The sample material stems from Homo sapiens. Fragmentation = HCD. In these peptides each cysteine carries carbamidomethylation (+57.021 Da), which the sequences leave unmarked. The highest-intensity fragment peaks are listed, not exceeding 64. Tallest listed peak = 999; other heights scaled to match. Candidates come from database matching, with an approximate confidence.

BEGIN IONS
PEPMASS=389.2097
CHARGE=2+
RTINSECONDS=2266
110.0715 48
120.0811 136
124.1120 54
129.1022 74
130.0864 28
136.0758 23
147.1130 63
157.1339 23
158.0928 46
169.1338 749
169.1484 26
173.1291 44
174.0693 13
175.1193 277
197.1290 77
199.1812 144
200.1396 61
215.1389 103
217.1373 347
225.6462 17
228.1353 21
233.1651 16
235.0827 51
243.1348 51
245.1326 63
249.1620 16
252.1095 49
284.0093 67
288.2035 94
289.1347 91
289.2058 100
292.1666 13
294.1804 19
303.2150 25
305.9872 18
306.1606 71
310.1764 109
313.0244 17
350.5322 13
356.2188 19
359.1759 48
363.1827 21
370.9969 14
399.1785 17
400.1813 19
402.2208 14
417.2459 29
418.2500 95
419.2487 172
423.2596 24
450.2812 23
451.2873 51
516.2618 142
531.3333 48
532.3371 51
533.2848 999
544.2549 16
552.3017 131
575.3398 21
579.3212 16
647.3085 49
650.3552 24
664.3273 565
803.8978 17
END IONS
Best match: IMNLMR, 50% or LMNLMR, 50%
Explained peaks (first sequence): 175.12: y1 | 306.16: y2 | 419.25: y3 | 533.28: y4 | 664.33: y5 | 245.13: b2 | 359.18: b3 | 158.09: y1-NH3 | 289.13: y2-NH3 | 402.22: y3-NH3 | 516.26: y4-NH3 | 647.31: y5-NH3 | 217.14: a2 | 200.14: internal NL-CO | 228.14: internal NL